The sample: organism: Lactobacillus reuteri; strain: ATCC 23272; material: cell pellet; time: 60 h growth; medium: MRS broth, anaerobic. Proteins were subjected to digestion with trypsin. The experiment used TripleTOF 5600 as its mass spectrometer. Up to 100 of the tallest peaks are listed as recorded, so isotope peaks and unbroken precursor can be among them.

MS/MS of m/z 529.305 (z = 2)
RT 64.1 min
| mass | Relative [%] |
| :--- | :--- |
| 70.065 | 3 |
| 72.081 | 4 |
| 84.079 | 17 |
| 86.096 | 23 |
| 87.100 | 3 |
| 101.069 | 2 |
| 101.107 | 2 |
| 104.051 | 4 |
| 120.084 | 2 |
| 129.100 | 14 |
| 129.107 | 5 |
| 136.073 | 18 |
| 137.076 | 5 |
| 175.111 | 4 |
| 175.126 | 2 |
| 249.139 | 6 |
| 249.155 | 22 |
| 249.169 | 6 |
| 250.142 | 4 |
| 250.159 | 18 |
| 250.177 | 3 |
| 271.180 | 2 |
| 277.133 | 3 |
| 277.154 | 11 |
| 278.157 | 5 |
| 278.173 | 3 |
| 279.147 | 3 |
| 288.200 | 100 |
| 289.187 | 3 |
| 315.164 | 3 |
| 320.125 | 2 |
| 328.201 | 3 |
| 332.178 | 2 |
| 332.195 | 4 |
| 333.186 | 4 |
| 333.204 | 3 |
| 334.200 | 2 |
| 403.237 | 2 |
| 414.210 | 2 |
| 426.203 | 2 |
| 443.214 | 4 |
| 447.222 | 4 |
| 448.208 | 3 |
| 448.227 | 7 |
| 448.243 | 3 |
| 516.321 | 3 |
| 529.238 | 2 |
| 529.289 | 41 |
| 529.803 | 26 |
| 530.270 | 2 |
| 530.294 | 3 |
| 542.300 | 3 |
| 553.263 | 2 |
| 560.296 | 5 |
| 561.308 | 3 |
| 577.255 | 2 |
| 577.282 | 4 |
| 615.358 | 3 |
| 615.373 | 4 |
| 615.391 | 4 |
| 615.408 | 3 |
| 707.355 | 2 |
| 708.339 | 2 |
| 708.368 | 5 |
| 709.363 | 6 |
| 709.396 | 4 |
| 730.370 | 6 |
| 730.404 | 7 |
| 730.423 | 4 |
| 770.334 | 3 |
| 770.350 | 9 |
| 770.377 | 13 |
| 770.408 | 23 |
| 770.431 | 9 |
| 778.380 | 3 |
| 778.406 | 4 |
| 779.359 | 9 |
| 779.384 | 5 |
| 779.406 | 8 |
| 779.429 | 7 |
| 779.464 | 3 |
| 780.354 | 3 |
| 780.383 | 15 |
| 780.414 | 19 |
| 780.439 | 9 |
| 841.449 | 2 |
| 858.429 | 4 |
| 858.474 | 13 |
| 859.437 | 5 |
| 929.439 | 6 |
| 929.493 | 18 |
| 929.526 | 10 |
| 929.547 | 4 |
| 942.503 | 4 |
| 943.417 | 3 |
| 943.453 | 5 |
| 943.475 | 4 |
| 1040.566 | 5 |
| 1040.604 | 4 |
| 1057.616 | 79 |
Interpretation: KAQDVLDIR, almost certain, 99%
Mods: none | Elemental formula: C45H80N14O15 | Theoretical neutral mass: 1056.5928 Da | Matched intensity: 40% | Protein match: Pyruvate kinase (Lreu_0751, A5VJJ1) | Species: Limosilactobacillus reuteri | Order not shown by the fragments: none
Assignments: 72.08 = imm(V), 84.08 = imm(K-NH3), 86.10 = imm(L/I), 87.10 = imm(L/I) isotope, 101.07 = imm(Q), 101.11 = a1, 175.13 = y1, 271.18 = y2-NH3, 288.20 = y2, 328.20 = b3, 403.24 = y3, 426.20 = b4-NH3, 443.21 = b4, 516.32 = y4, 542.30 = b5, 615.39 = y5, 730.40 = y6, 770.41 = b7, 841.45 = y7-NH3, 858.47 = y7, 929.49 = y8, 1057.62 = precursor